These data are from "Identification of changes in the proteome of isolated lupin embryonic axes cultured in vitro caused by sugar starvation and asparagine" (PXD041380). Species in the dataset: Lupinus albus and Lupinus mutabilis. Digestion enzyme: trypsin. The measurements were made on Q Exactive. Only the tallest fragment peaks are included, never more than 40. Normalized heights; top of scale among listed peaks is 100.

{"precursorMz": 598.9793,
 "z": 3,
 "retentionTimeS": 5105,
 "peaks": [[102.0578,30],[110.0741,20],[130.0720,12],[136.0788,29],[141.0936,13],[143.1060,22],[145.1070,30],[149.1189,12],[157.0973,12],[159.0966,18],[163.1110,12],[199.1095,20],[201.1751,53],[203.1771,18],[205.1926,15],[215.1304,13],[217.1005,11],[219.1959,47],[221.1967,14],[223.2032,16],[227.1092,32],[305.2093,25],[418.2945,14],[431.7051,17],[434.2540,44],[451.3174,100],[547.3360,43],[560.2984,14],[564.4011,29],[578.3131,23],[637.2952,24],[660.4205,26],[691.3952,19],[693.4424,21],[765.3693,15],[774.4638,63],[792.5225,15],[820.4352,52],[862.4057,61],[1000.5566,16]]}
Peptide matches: {"[iTRAQ8plex]-EGSLELPQGFEER": "99%"}
Modifications: an iTRAQ 8-plex tag on the N-terminus | Elemental formula: C71[13C]7H123N20[15N]O27 | Calculated mass: 1793.9102 Da | Precursor mass error: +3.2 ppm | Intensity explained: 24% | Bonds covered: 6 of 12 | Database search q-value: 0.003 | From protein: Soyasaponin III rhamnosyltransferase (Lalb_Chr20g0123141, A0A6A4NZP1) | Protein positions: 327-339 | Neutral mass: 1793.916 Da
Annotated peaks: 637.30 (y5+); 862.41 (y7+); 431.71 (y7++); 434.25 (b1+); 578.31 (b3+); 691.40 (b4+); 820.44 (b5+); 560.30 (b3-H2O+)